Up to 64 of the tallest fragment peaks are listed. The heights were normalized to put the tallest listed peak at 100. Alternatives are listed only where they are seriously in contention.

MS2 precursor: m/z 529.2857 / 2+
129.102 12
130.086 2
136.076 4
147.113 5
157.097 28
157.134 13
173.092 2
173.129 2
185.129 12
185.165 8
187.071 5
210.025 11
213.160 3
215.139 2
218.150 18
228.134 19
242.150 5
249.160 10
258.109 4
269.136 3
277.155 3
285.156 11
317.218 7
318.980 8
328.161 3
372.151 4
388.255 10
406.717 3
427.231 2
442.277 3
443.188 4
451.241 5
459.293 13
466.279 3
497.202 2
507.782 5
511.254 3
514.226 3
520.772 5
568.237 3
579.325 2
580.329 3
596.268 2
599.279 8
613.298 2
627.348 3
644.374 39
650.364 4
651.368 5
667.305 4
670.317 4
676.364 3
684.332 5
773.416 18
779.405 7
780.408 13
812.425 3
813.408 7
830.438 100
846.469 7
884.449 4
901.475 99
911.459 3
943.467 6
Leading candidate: [+43.0058]-LAGENAAAVAK
Estimated confidence: moderate, 75%
Next best: n/a
Annotation: [(147.113, "y1"), (218.150, "y2"), (317.218, "y3"), (388.255, "y4"), (459.293, "y5"), (644.374, "y7"), (773.416, "y8"), (830.438, "y9"), (901.475, "y10"), (451.241, "y10^2+"), (157.097, "b1"), (228.134, "b2"), (285.156, "b3"), (599.279, "b6"), (670.317, "b7"), (911.459, "b10"), (130.086, "y1-NH3"), (627.348, "y7-NH3"), (812.425, "y9-H2O"), (813.408, "y9-NH3"), (406.717, "y9-H2O^2+"), (884.449, "y10-NH3"), (129.102, "a1"), (520.772, "parent-NH3^2+"), (187.071, "GE internal"), (242.150, "AAV internal"), (258.109, "AGE internal"), (328.161, "NAAA internal"), (372.151, "AGEN internal")]

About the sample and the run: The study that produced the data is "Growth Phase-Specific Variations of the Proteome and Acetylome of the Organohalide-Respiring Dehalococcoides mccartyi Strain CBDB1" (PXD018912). Sampled organism(s): Dehalococcoides mccartyi CBDB1. Sample details: strain: CBDB1; material: cells; medium: carbonate-buffered synthetic medium with acetate, hydrogen and 1,2,3-trichlorobenzene. enzyme=trypsin.